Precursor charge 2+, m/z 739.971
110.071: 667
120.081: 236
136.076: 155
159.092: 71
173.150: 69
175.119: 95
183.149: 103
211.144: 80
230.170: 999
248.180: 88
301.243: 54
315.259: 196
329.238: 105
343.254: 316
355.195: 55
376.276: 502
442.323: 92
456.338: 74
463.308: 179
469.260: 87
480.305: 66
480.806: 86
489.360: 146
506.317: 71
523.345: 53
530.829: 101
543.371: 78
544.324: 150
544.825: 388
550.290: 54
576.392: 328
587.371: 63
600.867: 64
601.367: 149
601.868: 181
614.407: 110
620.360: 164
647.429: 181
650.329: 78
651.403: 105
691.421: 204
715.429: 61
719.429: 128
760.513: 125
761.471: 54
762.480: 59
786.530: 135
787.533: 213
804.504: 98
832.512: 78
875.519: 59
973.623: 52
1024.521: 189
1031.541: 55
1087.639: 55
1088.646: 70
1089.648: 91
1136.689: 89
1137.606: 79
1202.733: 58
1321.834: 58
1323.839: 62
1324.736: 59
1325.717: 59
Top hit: [+229.1629]-IYNVIGTLK[+229.1629], 0.99
Calculated mass: 1477.9274 Da
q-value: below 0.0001
Source protein: Glutamate carboxypeptidase 2 (Folh1, O35409)
Protein's organism: Mus musculus
Observed mass: 1477.927 Da
Fragment annotation:
immonium Y: 136.076
intact tag: 230.170
a1: 315.259
b1: 343.254
y1: 376.276
y2: 489.360
b2: 506.317
b3: 620.360
y4: 647.429
b4: 719.429
y5: 760.513
b5: 832.512
y7: 973.623
y8: 1136.689
Probably mixed in: [+229.1629]-VITAFNDGLNHLDSLK[+229.1629], 3+, precursor 739.09. Ions: b2 442.323, b3 543.371, y3 576.392, b4 614.407, y4 691.421, b5 761.471, y5 804.504, b6 875.519

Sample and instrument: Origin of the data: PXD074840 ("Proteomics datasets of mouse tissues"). Sample organism: Mus musculus. Tissue lysis in RIPA, acetone precipitation, trypsin digestion, TMT11plex labelling, ZIC-HILIC glycopeptide enrichment; Vanquish Neo nanoLC, Orbitrap Exploris 240, DDA stepped HCD. Conditions of this sample: strain: C57BL/6N; sex: male and female mixed in TMT set. Digestion was done with trypsin. The instrument in this experiment was Orbitrap Exploris 240; ions were fragmented by HCD.